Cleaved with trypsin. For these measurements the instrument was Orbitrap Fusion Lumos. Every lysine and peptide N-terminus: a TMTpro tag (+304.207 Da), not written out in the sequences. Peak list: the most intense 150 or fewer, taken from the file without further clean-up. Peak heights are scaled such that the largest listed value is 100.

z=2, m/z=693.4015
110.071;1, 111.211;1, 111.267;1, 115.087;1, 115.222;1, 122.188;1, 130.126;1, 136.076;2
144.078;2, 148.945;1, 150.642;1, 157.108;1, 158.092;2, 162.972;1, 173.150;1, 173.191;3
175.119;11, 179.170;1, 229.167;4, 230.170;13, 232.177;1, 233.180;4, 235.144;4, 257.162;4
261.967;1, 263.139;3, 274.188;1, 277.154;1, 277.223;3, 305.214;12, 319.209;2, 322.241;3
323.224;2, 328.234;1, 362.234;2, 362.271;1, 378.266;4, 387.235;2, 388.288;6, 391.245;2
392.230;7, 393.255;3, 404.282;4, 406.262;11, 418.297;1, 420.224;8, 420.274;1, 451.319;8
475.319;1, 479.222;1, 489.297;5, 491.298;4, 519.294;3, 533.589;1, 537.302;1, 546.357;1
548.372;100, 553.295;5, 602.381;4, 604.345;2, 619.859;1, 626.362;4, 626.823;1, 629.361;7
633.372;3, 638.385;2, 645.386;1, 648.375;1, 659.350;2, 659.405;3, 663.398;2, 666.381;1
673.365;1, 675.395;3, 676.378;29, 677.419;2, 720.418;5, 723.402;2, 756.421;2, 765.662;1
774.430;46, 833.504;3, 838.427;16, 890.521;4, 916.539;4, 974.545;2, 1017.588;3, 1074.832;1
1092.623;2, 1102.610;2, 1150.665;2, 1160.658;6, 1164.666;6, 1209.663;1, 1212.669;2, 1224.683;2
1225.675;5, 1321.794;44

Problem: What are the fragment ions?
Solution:
m/z 451.319: y1 +K
m/z 548.372: y2 +P
m/z 663.398: y3 +D
m/z 720.418: y4 +G
m/z 833.504: y5 +L
m/z 406.262: b1 +T
m/z 553.295: b2 +M[Oxidation]
m/z 666.381: b3 +L
m/z 723.402: b4 +G
m/z 838.427: b5 +D
m/z 645.386: y3-18
m/z 916.539: y6-64
m/z 489.297: b2-64
m/z 602.381: b3-64
m/z 648.375: b3-18
m/z 659.405: b4-64
m/z 774.430: b5-64
m/z 378.266: a1
m/z 638.385: a3
m/z 305.214: whole tag

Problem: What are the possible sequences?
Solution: TM[Oxidation]LGDPK
Conf.: almost certain

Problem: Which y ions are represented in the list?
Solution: y1, y2, y3, y4 and y5.

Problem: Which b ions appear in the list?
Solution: b1, b2, b3, b4 and b5.